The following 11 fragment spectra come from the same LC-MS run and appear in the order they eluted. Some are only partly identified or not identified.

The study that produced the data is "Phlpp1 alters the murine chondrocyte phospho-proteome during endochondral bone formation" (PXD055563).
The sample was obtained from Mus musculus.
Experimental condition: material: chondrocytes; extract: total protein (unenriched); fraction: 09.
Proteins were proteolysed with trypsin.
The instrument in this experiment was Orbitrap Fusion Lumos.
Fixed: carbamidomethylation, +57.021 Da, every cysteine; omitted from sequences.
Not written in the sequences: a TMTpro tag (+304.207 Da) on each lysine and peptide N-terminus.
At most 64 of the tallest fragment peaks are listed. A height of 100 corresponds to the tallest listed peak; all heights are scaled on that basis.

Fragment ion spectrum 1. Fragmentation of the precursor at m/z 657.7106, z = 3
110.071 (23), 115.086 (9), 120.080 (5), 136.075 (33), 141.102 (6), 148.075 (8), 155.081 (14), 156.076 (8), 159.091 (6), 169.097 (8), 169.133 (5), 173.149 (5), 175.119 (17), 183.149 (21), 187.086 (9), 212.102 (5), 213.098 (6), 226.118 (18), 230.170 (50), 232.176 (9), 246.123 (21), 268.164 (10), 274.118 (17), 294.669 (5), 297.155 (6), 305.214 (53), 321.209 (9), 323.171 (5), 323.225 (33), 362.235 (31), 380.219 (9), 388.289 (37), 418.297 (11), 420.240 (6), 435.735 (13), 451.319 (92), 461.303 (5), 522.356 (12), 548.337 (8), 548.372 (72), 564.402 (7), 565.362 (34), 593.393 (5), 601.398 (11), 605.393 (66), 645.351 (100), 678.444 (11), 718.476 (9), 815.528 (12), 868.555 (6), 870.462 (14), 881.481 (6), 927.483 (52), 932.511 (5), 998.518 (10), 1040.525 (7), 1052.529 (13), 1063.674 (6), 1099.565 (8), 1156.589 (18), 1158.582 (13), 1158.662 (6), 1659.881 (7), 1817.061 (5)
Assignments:
* 155.081 = int. GP
* 226.118 = int. PQ
* 268.164 = int. GPL
* 305.214 = intact tag
* 362.235 = b_1
* 451.319 = y_1
* 548.372 = y_2
* 605.393 = y_3
* 645.351 = b_4
* 718.476 = y_4
* 815.528 = y_5
* 870.462 = b_6
* 927.483 = b_7
* 998.518 = b_8
* 1099.565 = b_9
* 1156.589 = b_10
Peptide candidates:
- GP(+15.99)P(+15.99)GPQGATGPLGPK: 0.75

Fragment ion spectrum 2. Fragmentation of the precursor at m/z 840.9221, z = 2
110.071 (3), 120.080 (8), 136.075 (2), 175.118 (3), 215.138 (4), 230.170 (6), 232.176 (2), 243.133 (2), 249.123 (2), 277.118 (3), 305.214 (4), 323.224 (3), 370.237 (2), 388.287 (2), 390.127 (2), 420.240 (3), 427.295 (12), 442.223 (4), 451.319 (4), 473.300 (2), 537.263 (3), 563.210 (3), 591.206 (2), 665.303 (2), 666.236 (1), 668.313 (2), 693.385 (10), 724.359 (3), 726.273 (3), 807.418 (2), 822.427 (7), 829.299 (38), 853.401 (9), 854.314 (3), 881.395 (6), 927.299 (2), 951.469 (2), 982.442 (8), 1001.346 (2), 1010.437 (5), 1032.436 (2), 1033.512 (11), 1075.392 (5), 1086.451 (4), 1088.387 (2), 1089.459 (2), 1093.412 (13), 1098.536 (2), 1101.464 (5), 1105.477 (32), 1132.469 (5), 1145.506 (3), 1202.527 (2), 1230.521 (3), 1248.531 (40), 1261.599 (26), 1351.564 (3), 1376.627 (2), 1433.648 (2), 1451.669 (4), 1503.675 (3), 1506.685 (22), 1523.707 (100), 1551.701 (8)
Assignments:
* 120.080 = imm F
* 136.075 = imm Y
* 305.214 = intact tag
* 420.240 = b_1
* 451.319 = y_1
* 822.427 = y_4
* 951.469 = y_5
* 982.442 = a_5
* 1010.437 = b_5
* 1098.536 = y_6
* 1202.527 = a_7
* 1230.521 = b_7
* 1261.599 = y_7
Peptide candidates:
- DYFEEYGK plus a sodium ion in place of a proton (+21.982 Da), site not determined: 0.40

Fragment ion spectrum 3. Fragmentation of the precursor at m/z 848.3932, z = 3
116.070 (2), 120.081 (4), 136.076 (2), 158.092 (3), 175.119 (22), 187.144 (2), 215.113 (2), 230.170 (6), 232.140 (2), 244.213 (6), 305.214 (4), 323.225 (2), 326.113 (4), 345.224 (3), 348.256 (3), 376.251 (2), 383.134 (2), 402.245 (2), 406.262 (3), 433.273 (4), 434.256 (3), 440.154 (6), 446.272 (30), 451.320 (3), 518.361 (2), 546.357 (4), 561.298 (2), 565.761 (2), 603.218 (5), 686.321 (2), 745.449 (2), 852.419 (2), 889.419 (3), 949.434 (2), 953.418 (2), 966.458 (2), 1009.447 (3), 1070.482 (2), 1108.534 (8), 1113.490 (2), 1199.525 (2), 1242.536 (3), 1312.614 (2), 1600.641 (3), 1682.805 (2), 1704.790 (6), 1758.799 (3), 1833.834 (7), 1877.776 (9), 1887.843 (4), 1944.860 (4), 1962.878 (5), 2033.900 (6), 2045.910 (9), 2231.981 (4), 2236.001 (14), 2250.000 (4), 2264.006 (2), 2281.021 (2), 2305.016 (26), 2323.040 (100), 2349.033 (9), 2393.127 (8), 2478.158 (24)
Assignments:
* 120.081 = imm F
* 136.076 = imm Y
* 158.092 = y_1-17
* 175.119 = y_1
* 215.113 = y_2-17
* 232.140 = y_2
* 305.214 = intact tag
* 345.224 = y_3
* 406.262 = a_1
* 434.256 = b_1
* 446.272 = y_4
* 561.298 = y_5
* 852.419 = y_7
* 889.419 = b_5-64
* 949.434 = y_8-17
* 953.418 = b_5
* 966.458 = y_8
* 1108.534 = y_10
* 1242.536 = y_11-17
* 1704.790 = y_15
* 1833.834 = y_16
* 1944.860 = y_17-18
* 1962.878 = y_17
* 2033.900 = b_15-64
* 2045.910 = y_18-64
Peptide candidates:
- EM(+15.99)EENFALEAANYQDTIGR plus a sodium ion in place of a proton (+21.982 Da), site not determined: 0.90

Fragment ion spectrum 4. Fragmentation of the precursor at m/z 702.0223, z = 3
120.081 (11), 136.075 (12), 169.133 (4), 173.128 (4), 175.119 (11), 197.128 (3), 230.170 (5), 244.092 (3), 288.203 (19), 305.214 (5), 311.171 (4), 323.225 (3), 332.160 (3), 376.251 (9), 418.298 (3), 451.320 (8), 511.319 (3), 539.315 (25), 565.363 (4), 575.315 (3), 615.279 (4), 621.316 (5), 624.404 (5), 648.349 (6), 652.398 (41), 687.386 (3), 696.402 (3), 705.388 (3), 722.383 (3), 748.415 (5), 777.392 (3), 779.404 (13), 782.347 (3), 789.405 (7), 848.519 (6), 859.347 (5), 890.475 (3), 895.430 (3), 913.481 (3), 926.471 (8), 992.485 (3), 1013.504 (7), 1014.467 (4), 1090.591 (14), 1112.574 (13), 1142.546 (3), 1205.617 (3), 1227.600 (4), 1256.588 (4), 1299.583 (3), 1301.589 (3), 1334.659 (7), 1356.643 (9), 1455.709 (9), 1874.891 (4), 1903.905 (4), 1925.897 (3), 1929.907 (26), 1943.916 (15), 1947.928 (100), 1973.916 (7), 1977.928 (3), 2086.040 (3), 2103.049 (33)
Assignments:
* 175.119 = y_1
* 305.214 = intact tag
* 648.349 = y_5
* 748.415 = b_5
* 777.392 = y_6
* 890.475 = y_7
* 1014.467 = b_7
* 1090.591 = y_9
* 1205.617 = y_10
* 1356.643 = y_11
Peptide candidates:
- GLGTDEDSLIEIICSR with a sodium ion in place of a proton (+21.982 Da); the site is not settled: 0.40

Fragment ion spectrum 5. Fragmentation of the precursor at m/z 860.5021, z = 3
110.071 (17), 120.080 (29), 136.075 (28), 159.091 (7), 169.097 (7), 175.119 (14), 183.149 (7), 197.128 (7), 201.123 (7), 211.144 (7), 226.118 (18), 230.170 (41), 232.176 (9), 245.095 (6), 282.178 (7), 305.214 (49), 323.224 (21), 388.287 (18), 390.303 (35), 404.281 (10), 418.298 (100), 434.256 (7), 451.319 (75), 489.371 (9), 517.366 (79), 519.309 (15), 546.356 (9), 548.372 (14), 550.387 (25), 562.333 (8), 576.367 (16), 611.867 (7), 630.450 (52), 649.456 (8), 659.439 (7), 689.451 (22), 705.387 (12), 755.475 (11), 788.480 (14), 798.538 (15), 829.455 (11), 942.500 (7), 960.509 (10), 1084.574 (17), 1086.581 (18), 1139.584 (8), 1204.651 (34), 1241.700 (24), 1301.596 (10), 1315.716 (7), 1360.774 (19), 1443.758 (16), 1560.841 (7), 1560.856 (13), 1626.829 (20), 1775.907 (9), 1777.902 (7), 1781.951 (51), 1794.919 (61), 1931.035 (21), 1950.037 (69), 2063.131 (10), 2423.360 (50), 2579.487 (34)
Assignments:
* 169.097 = int. PA
* 183.149 = int. LP-28
* 201.123 = int. IS
* 211.144 = int. LP
* 226.118 = int. PQ
* 282.178 = int. LPA
* 305.214 = intact tag
* 390.303 = a_1
* 418.298 = b_1
* 451.319 = y_1
* 489.371 = a_2
* 517.366 = b_2
* 550.387 = y_2
* 630.450 = b_3
* 649.456 = y_3
* 798.538 = b_5
* 1241.700 = y_8
* 1443.758 = y_10
* 1560.856 = b_12
* 1781.951 = y_13
* 1931.035 = b_15
* 1950.037 = y_15
* 2063.131 = y_16
* 2579.487 = p
Peptide candidates:
- LVLPAPQISDAELQEVVK plus a sodium ion in place of a proton (+21.982 Da), site not determined: 0.90

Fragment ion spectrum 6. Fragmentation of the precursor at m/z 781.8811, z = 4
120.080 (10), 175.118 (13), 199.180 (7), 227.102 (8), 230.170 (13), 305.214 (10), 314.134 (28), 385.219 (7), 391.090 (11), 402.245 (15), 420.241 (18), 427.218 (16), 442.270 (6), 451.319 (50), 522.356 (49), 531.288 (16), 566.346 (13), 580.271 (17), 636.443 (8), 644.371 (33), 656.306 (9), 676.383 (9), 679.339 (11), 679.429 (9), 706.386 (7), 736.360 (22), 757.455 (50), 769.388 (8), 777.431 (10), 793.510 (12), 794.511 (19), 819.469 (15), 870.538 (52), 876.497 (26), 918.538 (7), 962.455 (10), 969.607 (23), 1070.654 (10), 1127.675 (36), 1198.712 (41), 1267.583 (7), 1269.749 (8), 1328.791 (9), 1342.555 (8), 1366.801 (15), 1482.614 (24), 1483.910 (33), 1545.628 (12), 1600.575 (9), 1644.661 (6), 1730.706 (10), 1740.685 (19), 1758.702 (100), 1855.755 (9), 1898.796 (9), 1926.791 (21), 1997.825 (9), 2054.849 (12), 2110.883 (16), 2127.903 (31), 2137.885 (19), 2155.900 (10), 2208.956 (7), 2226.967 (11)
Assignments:
* 175.118 = y_1
* 227.102 = int. PE
* 305.214 = intact tag
* 385.219 = y_3-17
* 402.245 = y_3
* 420.241 = b_1
* 531.288 = y_4
* 580.271 = b_2
* 644.371 = y_5
* 679.339 = b_3
* 736.360 = b_4
* 757.455 = y_6
* 870.538 = y_7
* 962.455 = b_6
* 969.607 = y_8
* 1070.654 = y_9
* 1127.675 = y_10
* 1198.712 = y_11
* 1269.749 = y_12
* 1342.555 = b_9
* 1366.801 = y_13
* 1644.661 = b_12
* 1730.706 = a_13
* 1740.685 = b_13-18
* 1758.702 = b_13
* 1855.755 = b_14
* 1898.796 = a_15
* 1926.791 = b_15
* 1997.825 = b_16
* 2054.849 = b_17
* 2127.903 = a_18
* 2137.885 = b_18-18
* 2155.900 = b_18
Peptide candidates:
- DCVGPEVENACANPAAGTVILLENLR with a calcium ion in place of two protons (+37.947 Da) (unlocalised): 0.90

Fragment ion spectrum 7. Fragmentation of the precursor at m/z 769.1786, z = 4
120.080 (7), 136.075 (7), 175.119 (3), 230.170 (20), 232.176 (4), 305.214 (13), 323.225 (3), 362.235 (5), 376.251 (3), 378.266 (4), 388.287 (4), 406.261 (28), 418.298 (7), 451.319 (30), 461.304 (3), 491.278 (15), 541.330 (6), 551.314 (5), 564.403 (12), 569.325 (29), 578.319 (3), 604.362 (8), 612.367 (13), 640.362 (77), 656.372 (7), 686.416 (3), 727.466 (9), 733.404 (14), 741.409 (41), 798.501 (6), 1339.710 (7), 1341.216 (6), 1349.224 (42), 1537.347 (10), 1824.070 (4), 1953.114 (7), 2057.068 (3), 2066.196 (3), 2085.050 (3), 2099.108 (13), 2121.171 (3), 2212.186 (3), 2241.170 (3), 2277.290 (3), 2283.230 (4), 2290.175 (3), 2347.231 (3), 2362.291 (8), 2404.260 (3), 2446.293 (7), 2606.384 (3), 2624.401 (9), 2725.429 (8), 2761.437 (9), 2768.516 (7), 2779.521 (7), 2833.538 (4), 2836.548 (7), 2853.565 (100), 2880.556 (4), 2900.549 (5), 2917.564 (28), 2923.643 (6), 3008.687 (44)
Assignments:
* 136.075 = imm Y
* 305.214 = intact tag
* 376.251 = b_1
* 451.319 = y_1
* 491.278 = b_2
* 564.403 = y_2
* 604.362 = b_3
* 727.466 = y_3
* 733.404 = b_4
* 798.501 = y_4
* 1341.216 = y_17-17^2
* 1537.347 = p^2
* 1824.070 = y_10
* 1953.114 = y_11
* 2066.196 = y_12
* 2099.108 = b_13-64
* 2212.186 = b_14-64
* 2277.290 = y_14-64
* 2283.230 = b_15-64
* 2347.231 = b_15
* 2446.293 = b_16-64
Peptide candidates:
- ADLEM(+15.99)QIESLKEELAYLK and a sodium ion in place of a proton (+21.982 Da), position not fixed by the fragments: 0.90

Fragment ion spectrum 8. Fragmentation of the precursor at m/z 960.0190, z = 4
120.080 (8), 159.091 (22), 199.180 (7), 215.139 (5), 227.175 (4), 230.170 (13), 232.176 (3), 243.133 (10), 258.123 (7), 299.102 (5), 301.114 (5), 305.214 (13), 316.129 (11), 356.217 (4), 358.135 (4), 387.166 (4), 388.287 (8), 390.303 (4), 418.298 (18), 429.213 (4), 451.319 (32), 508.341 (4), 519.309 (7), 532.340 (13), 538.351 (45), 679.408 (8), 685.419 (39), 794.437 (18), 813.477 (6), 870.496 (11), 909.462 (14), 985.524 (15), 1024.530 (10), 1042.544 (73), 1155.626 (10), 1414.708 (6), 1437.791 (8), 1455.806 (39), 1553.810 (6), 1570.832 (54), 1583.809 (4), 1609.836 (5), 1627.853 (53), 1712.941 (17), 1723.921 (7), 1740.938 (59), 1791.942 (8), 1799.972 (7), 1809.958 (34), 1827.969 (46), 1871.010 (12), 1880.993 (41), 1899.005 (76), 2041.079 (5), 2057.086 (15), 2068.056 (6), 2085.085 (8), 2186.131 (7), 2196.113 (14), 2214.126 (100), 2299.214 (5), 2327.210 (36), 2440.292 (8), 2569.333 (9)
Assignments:
* 120.080 = imm F
* 159.091 = imm W
* 199.180 = int. LI-28
* 215.139 = int. EL-28
* 227.175 = int. LI
* 243.133 = int. EL
* 258.123 = int. AW
* 301.114 = int. N(+0.98)GQ
* 305.214 = intact tag
* 316.129 = int. WE
* 356.217 = int. ELI
* 358.135 = int. GN(+0.98)GQ
* 387.166 = int. AWE
* 390.303 = a_1
* 418.298 = b_1
* 429.213 = int. WEL
* 451.319 = y_1
* 532.340 = b_2
* 538.351 = y_2
* 679.408 = b_3
* 685.419 = y_3
* 794.437 = b_4
* 813.477 = y_4
* 870.496 = y_5
* 909.462 = b_5
* 985.524 = y_6
* 1024.530 = y_7-18
* 1042.544 = y_7
* 1155.626 = y_8
* 1437.791 = b_7-18
* 1455.806 = b_7
* 1553.810 = b_8-17
* 1570.832 = b_8
* 1609.836 = b_9-18
* 1627.853 = b_9
* 1712.941 = a_10
* 1723.921 = b_10-17
* 1740.938 = b_10
* 1799.972 = a_11
* 1809.958 = b_11-18
* 1827.969 = b_11
* 1871.010 = a_12
* 1880.993 = b_12-18
* 1899.005 = b_12
* 2057.086 = a_13
* 2068.056 = b_13-17
* 2085.085 = b_13
* 2186.131 = a_14
* 2196.113 = b_14-18
* 2214.126 = b_14
* 2299.214 = a_15
* 2327.210 = b_15
* 2440.292 = b_16
* 2569.333 = b_17
Peptide candidates:
- INFDDNKDGLSAWELIELIGN(+0.98)GQFSK: 0.99

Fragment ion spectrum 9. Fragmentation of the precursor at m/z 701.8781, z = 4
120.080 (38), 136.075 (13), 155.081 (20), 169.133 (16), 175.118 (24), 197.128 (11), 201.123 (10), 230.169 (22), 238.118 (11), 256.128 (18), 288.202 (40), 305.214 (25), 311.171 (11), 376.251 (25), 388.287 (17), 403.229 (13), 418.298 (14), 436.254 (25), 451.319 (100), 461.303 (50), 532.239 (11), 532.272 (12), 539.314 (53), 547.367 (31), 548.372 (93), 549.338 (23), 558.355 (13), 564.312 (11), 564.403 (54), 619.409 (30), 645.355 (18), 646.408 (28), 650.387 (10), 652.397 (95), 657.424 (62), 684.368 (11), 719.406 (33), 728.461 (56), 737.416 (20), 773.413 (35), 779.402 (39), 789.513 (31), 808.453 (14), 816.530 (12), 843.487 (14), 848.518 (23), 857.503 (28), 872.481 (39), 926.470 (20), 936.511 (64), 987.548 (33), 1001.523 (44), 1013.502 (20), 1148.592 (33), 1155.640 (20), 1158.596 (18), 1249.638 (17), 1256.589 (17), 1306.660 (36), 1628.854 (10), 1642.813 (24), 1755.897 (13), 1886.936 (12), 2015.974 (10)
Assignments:
* 305.214 = intact tag
* 436.254 = b_1
* 451.319 = y_1
* 549.338 = b_2
* 564.403 = y_2
* 650.387 = b_3
* 719.406 = b_4-18
* 737.416 = b_4
* 789.513 = y_4
* 808.453 = b_5
* 936.511 = b_7
* 1628.854 = b_13
* 1642.813 = y_11
* 1755.897 = y_12
* 1886.936 = b_15
* 2015.974 = b_16
Peptide candidates:
- MITSAAGIISLLDEEEPQLK plus a calcium ion in place of two protons (+37.947 Da), site not determined: 0.90

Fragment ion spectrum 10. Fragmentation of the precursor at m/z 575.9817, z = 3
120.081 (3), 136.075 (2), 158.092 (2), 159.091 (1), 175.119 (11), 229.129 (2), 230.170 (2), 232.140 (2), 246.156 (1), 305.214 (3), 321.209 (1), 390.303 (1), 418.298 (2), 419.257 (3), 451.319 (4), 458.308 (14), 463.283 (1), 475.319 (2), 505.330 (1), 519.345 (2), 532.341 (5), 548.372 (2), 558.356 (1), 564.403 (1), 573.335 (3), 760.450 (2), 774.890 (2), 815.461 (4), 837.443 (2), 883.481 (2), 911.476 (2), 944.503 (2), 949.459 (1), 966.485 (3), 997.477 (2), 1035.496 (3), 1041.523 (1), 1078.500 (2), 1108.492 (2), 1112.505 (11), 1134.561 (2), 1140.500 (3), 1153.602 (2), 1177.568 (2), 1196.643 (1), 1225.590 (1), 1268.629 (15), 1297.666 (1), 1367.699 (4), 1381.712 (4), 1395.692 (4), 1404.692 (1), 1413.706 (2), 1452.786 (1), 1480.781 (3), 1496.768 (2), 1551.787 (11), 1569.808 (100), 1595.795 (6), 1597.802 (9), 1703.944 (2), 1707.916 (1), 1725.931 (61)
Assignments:
* 158.092 = y_1-17
* 175.119 = y_1
* 229.129 = y_2-17
* 246.156 = y_2
* 305.214 = intact tag
* 419.257 = b_1
* 458.308 = y_4
* 532.341 = b_2
* 573.335 = y_5
* 760.450 = b_4
* 815.461 = y_7
* 883.481 = a_5
* 911.476 = b_5
* 949.459 = y_8-17
* 966.485 = y_8
* 1078.500 = y_9-17
* 1153.602 = b_7
* 1177.568 = y_10-17
* 1268.629 = b_8
* 1381.712 = b_9
* 1452.786 = a_10
* 1480.781 = b_10
* 1725.931 = p
Peptide candidates:
- NIVEEIEDLVAR plus a sodium ion in place of a proton (+21.982 Da), site not determined: 0.90

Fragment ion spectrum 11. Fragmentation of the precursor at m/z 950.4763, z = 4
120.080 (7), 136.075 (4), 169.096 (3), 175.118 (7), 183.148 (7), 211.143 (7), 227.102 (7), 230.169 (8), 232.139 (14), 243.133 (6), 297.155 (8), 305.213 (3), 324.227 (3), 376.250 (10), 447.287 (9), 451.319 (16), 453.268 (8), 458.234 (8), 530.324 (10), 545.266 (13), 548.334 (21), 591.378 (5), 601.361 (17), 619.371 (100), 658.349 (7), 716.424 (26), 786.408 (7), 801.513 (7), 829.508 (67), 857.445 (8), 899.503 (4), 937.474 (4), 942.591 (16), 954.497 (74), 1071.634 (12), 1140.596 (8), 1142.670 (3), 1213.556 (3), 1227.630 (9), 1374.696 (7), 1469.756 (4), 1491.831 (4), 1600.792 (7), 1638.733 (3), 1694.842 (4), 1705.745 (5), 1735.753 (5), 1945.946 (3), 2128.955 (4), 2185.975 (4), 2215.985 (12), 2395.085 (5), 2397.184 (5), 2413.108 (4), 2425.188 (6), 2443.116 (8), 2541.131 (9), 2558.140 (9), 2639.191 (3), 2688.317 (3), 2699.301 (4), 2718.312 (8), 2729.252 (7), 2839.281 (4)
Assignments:
* 120.080 = imm F
* 169.096 = int. AP
* 175.118 = y_1
* 183.148 = int. PL-28
* 211.143 = int. PL
* 227.102 = int. PE
* 232.139 = y_2
* 243.133 = int. LE
* 297.155 = int. PAQ
* 305.213 = intact tag
* 324.227 = int. PLL
* 376.250 = b_1
* 447.287 = b_2
* 453.268 = int. PLLE
* 458.234 = y_4
* 530.324 = b_3-18
* 545.266 = y_5
* 548.334 = b_3
* 591.378 = a_4
* 601.361 = b_4-18
* 619.371 = b_4
* 658.349 = y_6
* 716.424 = b_5
* 786.408 = y_7
* 801.513 = a_6
* 829.508 = b_6
* 857.445 = y_8
* 937.474 = y_9-17
* 942.591 = b_7
* 954.497 = y_9
* 1071.634 = b_8
* 1140.596 = y_11
* 1142.670 = b_9
* 1213.556 = y_23-17^2
* 1227.630 = y_12
* 1374.696 = y_13
* 1638.733 = y_15
* 1735.753 = y_16-17
* 2128.955 = y_20
* 2215.985 = y_21
* 2397.184 = a_21
* 2425.188 = b_21
* 2443.116 = y_23
* 2541.131 = y_24-17
* 2558.140 = y_24
* 2639.191 = y_25-18
* 2839.281 = y_27-18
Peptide candidates:
- AATAPLLEAVDNLSAFASNPEFSSVPAQISPEGR + a calcium ion in place of two protons (+37.947 Da) (site open): 0.90